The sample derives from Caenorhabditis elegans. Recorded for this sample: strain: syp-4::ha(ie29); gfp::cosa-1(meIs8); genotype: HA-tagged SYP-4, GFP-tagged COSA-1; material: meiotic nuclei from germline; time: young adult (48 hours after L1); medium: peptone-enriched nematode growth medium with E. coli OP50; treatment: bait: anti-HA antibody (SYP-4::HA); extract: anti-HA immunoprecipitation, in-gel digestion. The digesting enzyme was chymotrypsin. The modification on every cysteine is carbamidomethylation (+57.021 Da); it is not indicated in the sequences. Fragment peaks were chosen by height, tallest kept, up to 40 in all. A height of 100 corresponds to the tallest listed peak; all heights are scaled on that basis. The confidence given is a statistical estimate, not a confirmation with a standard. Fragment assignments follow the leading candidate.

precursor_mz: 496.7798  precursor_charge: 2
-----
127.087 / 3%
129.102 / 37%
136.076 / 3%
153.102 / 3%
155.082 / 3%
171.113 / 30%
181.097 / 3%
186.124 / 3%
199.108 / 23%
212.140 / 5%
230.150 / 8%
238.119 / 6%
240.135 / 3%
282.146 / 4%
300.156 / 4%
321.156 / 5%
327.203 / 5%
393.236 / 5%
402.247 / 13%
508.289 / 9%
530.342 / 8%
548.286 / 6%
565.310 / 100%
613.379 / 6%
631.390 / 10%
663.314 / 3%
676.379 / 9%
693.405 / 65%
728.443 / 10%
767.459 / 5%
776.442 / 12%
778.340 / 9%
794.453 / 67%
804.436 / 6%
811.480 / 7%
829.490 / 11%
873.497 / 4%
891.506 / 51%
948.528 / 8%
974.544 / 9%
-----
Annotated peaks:
y4: 508.289
y5 +G: 565.310
y6 +K: 693.405
y7 +T: 794.453
y8 +P: 891.506
b2 +TP: 199.108
b3 +T: 300.156
b8: 811.480
y2-NH3: 321.156
y5-NH3: 548.286
y6-NH3: 676.379
y7-H2O: 776.442
y8-H2O: 873.497
b2-H2O: 181.097
b3-H2O: 282.146
a2: 171.113
int(KG): 186.124
int(TK-H2O): 212.140
int(TK): 230.150
int(PTK): 327.203
imm(Y): 136.076
Peptide call: TPTKGGIRY
Confidence in the match: 99%
PTMs: none
Calculated mass: 991.5451 Da
Share of listed intensity explained: 73%
Bonds covered: 6 of 8
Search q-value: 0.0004
Taxon: Caenorhabditis elegans
Peptide ends: one end was not made by the enzyme
Residues whose order the peaks leave open: G6-R8